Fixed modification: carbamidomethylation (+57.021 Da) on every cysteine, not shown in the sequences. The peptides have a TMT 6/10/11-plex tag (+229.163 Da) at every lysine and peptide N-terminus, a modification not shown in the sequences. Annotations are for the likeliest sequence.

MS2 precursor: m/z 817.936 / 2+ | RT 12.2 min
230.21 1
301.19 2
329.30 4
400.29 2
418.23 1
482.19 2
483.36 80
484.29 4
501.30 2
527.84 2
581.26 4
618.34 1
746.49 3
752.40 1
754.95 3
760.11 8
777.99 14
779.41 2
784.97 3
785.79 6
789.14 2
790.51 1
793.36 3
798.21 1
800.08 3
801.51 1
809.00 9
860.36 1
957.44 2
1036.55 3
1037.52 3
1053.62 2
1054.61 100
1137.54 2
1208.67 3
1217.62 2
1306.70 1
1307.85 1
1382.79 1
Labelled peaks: [(746.49, "y4"), (957.44, "y6 +PN"), (1054.61, "y7 +P"), (329.30, "b1 +V"), (400.29, "b2 +A"), (581.26, "b3 +T[+79.9663]"), (1036.55, "y7-18"), (1217.62, "y8-18"), (1208.67, "y9-98"), (483.36, "b3-98"), (809.00, "precursor-18^2+"), (484.29, "b3-98 M+1")]
Likeliest peptide: VAT[+79.9663]PPNQNQK (very strong)
Chemical formula: C62[13C]8H118N17[15N]2O23P
Calculated monoisotopic mass: 1633.8595 Da
Share of listed intensity explained: 75%
Bond coverage: 5 of 9
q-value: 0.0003
Protein match: Transmembrane protein 214 (TMEM214, Q6NUQ4)
Precursor neutral mass: 1633.857 Da

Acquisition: Species sampled: Homo sapiens. Sample conditions: strain: HEK293T; material: cells; extract: phosphopeptide enrichment (Fe-NTA); fraction: 5. Protease used: trypsin. Instrument: Orbitrap Fusion Lumos; fragmentation: CID. Low-resolution MS/MS; allow 0.5 m/z on fragment masses.